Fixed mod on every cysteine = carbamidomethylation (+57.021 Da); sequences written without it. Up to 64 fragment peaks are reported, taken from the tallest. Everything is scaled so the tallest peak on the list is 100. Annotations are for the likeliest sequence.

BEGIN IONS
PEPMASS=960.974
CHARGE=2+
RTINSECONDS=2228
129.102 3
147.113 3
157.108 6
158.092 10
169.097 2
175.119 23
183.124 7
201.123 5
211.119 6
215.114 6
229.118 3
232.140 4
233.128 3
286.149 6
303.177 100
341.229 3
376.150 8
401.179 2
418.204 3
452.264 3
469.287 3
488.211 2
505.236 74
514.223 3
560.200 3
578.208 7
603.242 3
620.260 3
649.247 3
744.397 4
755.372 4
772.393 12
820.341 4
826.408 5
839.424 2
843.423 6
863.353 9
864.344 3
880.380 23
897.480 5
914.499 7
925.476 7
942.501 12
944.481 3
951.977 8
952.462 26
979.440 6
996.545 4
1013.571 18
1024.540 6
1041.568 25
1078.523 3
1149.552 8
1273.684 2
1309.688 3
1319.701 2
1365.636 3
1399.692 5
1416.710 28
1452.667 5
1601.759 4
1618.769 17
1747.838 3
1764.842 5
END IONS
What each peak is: 175.119: y1 +R; 232.140: y2 +G; 303.177: y3 +A; 418.204: y4 +D; 505.236: y5 +S; 620.260: y6 +D; 880.380: y8 +PY; 979.440: y9 +V; 1078.523: y10 +V; 1149.552: y11 +A; 1365.636: y13 +SE; 1452.667: y14 +S; 1764.842: y17 +AIQ; 341.229: b3 +RAI; 469.287: b4 +Q; 772.393: b7 +SSE; 843.423: b8 +A; 942.501: b9 +V; 1041.568: b10 +V; 1416.710: b13 +PYD; 1618.769: b15 +SD; 157.108: y1-H2O; 158.092: y1-NH3; 215.114: y2-NH3; 286.149: y3-NH3; 401.179: y4-NH3; 488.211: y5-NH3; 603.242: y6-NH3; 863.353: y8-NH3; 211.119: b2-NH3; 452.264: b4-NH3; 755.372: b7-NH3; 826.408: b8-NH3; 925.476: b9-NH3; 1024.540: b10-NH3; 1399.692: b13-NH3; 744.397: a7; 914.499: a9; 1013.571: a10; 951.977: p-H2O++; 952.462: p-NH3++; 376.150: internal PYD; 578.208: internal PYDSD; 649.247: internal PYDSDA
Hits: {"RAIQSSEAVVPYDSDAGR": 0.99}
Modified residues: none | Calculated mass: 1919.9337 Da | Explained intensity: 89% | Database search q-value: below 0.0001 | Precursor neutral mass: 1919.933 Da

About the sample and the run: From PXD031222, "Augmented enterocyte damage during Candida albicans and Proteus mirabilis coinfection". Species in the dataset: Candida albicans and Proteus mirabilis HI4320. Sample details: strain: HI4320; medium: KBM cell culture medium; treatment: none (unconditioned medium); time: 5 h. Proteins were cut into peptides with trypsin. Acquired on Q Exactive HF.